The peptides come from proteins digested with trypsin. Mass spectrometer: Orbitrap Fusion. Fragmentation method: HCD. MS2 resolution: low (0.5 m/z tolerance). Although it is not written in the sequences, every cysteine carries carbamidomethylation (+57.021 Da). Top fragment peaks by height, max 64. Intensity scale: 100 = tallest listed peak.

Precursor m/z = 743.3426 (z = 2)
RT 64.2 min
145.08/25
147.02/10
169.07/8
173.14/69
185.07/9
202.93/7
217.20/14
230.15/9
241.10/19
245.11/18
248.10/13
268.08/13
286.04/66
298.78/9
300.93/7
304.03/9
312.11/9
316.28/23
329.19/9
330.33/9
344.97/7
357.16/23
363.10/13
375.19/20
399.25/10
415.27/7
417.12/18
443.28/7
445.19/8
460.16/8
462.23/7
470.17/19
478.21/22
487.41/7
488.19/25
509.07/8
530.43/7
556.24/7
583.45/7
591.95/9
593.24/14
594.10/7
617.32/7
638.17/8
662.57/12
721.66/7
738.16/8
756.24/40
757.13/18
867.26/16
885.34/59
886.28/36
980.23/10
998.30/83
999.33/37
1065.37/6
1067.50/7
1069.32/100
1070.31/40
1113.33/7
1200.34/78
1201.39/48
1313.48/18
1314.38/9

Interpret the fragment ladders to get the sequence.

The precursor at m/z 743.3426, charge 2+, has a neutral mass of 1484.671 Da.

y series, reading in from the C-terminus, initial value water plus a proton (19.018):
y1 147.02: +128.00 = K/Q
y2 248.10: +101.08 = T
y3 363.10: +115.00 = D
y4 478.21: +115.11 = D
y5 593.24: +115.03 = D
y6 756.24: +163.00 = Y
y7 885.34: +129.10 = E
y8 998.30: +112.96 = L/I
y9 1069.32: +71.02 = A
y10 1200.34: +131.02 = M
y11 1313.48: +113.14 = L/I
Whole peptide (MH+) minus the last y ion: 172.20 = a gap, perhaps A + T, or D + G

b series from the N-terminal end, starting value H+ (1.007):
b2 173.14: +172.13 = a gap, perhaps A + T, or D + G
b3 286.04: +112.90 = L/I
b4 417.12: +131.08 = M
b5 488.19: +71.07 = A

From these steps alone: [gap 172.13]LMALEYDDDT(K/Q). I and L are not distinguished.

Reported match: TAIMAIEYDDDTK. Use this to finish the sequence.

172.13: TA, 172.085 by calculation
Calculated mass 1484.670 Da; observed 1484.671 Da.

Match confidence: 0.99
Peak identities: 1069.32: y9, 998.30: y8, 1200.34: y10, 173.14: b2, 286.04: b3, 885.34: y7, 1201.39: y10 iso1, 1070.31: y9 iso1, 756.24: y6, 999.33: y8 iso1, 886.28: y7 iso1, 488.19: b5, 145.08: a2, 478.21: y4, 470.17: b5-H2O, 1313.48: y11, 757.13: y6 iso1, 417.12: b4, 867.26: y7-H2O, 593.24: y5, 363.10: y3, 248.10: y2, 268.08: b3-H2O, 147.02: y1, 399.25: b4-H2O, 230.15: y2-H2O, 1314.38: y11 iso1, 460.16: a5 or y4-H2O, 738.16: y6-H2O, 583.45: b6-H2O, 344.97: y3-H2O, 594.10: y5 iso1, 443.28: y7 2+